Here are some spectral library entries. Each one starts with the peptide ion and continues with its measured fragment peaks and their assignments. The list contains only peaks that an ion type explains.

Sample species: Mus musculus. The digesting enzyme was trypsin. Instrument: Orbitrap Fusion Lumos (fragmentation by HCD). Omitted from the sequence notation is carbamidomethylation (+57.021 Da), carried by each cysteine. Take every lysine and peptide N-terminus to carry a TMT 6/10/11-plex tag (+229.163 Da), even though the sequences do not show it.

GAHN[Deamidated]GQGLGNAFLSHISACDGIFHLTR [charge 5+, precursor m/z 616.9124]
```text
• 120.081 — 72 [imm(F)]
• 133.043 — 10 [imm(C(cam))]
• 172.072 — 13 [int(GN)]
• 175.119 — 20 [y1]
• 223.155 — 25 [int(HI-28)]
• 225.098 — 26 [int(SH)]
• 243.109 — 13 [int(GQG)]
• 248.148 — 28 [b3^2+]
• 251.150 — 20 [int(HI)]
• 263.659 — 31 [y4^2+]
• 276.167 — 20 [y2]
• 285.135 — 17 [int(FH)]
• 305.661 — 21 [b4^2+]
• 320.172 — 10 [y8^3+]
• 330.234 — 17 [a2]
• 333.087 — 9 [int(CDG)]
• 334.172 — 10 [b5^2+]
• 337.193 — 21 [y5^2+]
• 338.182 — 27 [int(LSH)]
• 358.229 — 55 [b2]
• 389.196 — 10 [b6-18^2+]
• 389.251 — 56 [y3]
• 398.201 — 19 [b6^2+]
• 417.707 — 30 [b7-18^2+]
• 422.246 — 11 [y7^2+]
• 426.712 — 52 [b7^2+]
• 467.293 — 21 [a3]
• 483.254 — 15 [b8^2+]
• 495.288 — 52 [b3]
• 511.765 — 18 [b9^2+]
• 526.310 — 68 [y4]
• 559.780 — 15 [y9^2+]
• 560.277 — 16 [b10-17^2+]
• 568.787 — 65 [b10^2+]
• 595.299 — 25 [y10^2+]
• 604.305 — 66 [b11^2+]
• 610.315 — 25 [b4]
• 667.337 — 15 [b5]
• 673.379 — 100 [y5]
• 677.840 — 9 [b12^2+]
• 678.341 — 14 [b12^2+ M+1]
• 769.392 — 12 [b14-17^2+]
• 843.484 — 48 [y7]
• 937.977 — 10 [b17-17^2+]
• 958.511 — 24 [y8]
• 1118.542 — 25 [y9]
• 1119.545 — 25 [y9 M+1]
• 1189.579 — 16 [y10]
• 1276.611 — 62 [y11]
• 1389.695 — 16 [y12]
• 1390.698 — 19 [y12 M+1]
```
Est. probability: 0.99